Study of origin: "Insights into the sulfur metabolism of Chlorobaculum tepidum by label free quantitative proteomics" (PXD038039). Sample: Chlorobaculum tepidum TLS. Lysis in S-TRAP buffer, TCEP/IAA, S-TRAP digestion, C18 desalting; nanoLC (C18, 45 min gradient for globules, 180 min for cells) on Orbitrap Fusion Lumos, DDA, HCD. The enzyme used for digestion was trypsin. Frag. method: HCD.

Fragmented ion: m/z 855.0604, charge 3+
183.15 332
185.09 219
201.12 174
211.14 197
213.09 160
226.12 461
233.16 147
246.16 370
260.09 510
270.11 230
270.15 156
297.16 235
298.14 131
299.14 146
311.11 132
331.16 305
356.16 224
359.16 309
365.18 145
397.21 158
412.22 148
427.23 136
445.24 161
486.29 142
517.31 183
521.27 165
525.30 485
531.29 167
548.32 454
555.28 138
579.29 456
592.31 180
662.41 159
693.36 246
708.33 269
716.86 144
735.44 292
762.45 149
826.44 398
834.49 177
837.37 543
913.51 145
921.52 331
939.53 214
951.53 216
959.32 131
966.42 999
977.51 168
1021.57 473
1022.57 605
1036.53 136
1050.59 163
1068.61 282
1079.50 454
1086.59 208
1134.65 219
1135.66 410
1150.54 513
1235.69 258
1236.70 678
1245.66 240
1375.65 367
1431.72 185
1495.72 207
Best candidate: VSSLADYM[+15.9949]ASFPQALEEEGFEAR
Probability correct: 90%
Mods: oxidation on M8 | Molecular formula: C112H167N27O40S | Bonds covered: 8 of 22 | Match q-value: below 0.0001 | Protein's organism: Chlorobaculum tepidum | Observed mass: 2562.159 Da | Order taken from the database: V1-F11, P12-Q13, G19-E21, A22-R23
Ions assigned: 966.42 -> y8, 837.37 -> y7, 1150.54 -> y10, 579.29 -> y5, 1079.50 -> y9, 246.16 -> y2, 1375.65 -> y12, 708.33 -> y6, 297.16 -> internal PQA, 555.28 -> b6-H2O
Likely also present: KPDALPIFSVPSGNYGNLTAGVM[+15.9949]AK (3+, m/z 855.11): 365.18 -> y3, 412.22 -> b4, 521.27 -> y5, 525.30 -> b5, 592.31 -> y6, 693.36 -> y7, 735.44 -> b7, 977.51 -> y10, 1068.61 -> b10, 1495.72 -> y15